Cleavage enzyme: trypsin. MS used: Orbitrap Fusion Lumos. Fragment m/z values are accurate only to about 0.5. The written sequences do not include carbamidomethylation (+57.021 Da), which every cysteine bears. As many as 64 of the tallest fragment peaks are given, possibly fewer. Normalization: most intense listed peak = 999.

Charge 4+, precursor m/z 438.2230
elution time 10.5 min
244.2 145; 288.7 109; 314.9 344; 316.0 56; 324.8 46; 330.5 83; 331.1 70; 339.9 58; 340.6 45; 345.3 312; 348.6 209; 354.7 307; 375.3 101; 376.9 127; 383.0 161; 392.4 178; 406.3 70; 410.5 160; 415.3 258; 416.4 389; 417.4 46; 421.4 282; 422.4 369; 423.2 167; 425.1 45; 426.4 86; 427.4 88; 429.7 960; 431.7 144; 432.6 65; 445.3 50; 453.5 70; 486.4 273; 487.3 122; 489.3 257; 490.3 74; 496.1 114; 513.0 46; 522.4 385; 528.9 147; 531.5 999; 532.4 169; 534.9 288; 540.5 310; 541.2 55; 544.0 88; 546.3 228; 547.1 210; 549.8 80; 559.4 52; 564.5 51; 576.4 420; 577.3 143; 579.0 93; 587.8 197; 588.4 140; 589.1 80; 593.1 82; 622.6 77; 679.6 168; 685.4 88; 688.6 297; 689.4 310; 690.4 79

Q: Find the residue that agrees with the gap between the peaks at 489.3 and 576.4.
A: Observed 87.1, residue mass 87.0, matched to serine (S).

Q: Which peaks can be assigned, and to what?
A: 244.2: y2+, 375.3: y3+, 489.3: y4+, 576.4: y5+, 689.4: y6+, 345.3: y6++, 486.4: b4+, 376.9: b6++, 445.3: b7++, 496.1: b8++, 531.5: b9++, 354.7: b9+++, 587.8: b10++, 688.6: b12++, 522.4: b9-H2O++, 422.4: y11+++ or y8-H2O++, 487.3: b4+ M+1, 490.3: y4+ M+1, 577.3: y5+ M+1

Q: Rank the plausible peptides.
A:
#1 ITRDEHHTALSNMPK (0.99)

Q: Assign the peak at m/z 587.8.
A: m/z 587.8 is b10++: the first 10 residues (ITRDEHHTAL), charge 2+.